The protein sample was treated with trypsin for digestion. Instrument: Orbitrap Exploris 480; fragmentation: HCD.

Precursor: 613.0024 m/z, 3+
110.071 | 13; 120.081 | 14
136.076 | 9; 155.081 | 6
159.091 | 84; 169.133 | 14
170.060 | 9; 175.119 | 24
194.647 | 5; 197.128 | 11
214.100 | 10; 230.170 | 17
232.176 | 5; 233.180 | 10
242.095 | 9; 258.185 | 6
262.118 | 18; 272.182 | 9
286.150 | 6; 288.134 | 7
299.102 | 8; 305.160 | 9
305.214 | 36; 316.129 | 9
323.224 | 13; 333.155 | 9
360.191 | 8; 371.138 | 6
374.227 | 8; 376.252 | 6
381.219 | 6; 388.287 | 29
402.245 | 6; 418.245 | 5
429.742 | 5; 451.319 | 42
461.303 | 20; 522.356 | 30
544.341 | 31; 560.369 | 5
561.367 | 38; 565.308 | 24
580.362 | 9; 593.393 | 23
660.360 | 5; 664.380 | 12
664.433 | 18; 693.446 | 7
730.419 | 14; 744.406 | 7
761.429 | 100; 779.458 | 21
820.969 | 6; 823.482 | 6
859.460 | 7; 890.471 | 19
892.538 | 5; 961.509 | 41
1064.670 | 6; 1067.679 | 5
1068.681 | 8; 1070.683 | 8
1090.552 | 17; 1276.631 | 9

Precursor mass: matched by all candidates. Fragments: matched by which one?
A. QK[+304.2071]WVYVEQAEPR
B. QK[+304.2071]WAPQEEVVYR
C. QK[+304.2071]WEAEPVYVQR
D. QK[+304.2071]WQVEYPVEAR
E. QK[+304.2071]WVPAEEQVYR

Which one? C, QK[+304.2071]WEAEPVYVQR.

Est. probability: 99%
Identified fragments: 136.076 -> immonium Y; 159.091 -> immonium W; 169.133 -> internal-PV-CO; 175.119 -> y1; 197.128 -> internal-PV; 272.182 -> b2-H2O²⁺; 286.150 -> y2-NH3; 288.134 -> internal-WE-CO; 305.214 -> tag ion; 316.129 -> internal-WE; 360.191 -> internal-PVY; 374.227 -> b3²⁺; 381.219 -> y6²⁺; 402.245 -> y3; 429.742 -> b4-H2O²⁺; 544.341 -> b2-NH3; 561.367 -> b2; 565.308 -> y4; 664.380 -> y5; 730.419 -> b3-NH3; 744.406 -> y6-NH3; 761.429 -> y6; 859.460 -> b4-NH3; 890.471 -> y7; 961.509 -> y8; 1090.552 -> y9; 1276.631 -> y10